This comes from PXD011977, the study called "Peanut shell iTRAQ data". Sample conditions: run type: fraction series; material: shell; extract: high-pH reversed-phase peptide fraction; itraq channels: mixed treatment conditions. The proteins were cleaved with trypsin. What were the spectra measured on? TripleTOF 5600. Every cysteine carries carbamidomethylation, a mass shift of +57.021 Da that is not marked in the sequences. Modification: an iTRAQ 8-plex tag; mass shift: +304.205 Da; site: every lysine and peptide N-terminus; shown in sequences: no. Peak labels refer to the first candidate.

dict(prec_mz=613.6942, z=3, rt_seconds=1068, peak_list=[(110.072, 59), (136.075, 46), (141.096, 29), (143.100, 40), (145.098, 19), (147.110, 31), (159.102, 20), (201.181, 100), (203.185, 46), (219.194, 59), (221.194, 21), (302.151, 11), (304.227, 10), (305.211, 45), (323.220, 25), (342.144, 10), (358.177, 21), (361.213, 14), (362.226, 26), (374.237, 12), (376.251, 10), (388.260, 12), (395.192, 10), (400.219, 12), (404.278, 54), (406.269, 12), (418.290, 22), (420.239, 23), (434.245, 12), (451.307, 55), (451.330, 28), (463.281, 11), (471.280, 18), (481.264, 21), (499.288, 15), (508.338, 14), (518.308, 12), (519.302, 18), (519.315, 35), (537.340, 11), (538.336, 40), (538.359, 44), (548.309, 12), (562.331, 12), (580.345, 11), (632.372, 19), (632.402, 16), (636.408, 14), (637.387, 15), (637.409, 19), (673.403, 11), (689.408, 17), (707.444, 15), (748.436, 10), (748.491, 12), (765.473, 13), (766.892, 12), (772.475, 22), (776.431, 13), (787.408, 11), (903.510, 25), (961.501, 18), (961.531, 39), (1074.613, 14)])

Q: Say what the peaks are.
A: 305.211 cleaved tag | 374.237 y(4)-H2O++ | 404.278 b(1)+ | 451.307 y(1)+ | 519.302 b(2)+ | 538.359 y(2)+ | 632.402 b(3)+ | 637.409 y(3)+ | 689.408 b(4)+ | 748.436 y(4)-NH3+ | 765.473 y(4)+ | 776.431 b(5)+ | 961.531 b(7)+ | 1074.613 b(8)+

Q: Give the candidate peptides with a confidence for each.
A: VN(deam)LGSQGLQVSK
Estimated confidence: 99%

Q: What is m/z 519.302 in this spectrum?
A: Peak m/z 519.302 -> b(2)+: the first 2 residues (VN), charge 1+.

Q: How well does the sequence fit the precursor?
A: theoretical_mz=613.6980; error=-6.3 ppm.

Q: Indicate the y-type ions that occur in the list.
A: y1, y2, y3 and y4.

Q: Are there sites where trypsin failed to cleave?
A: The peptide contains none.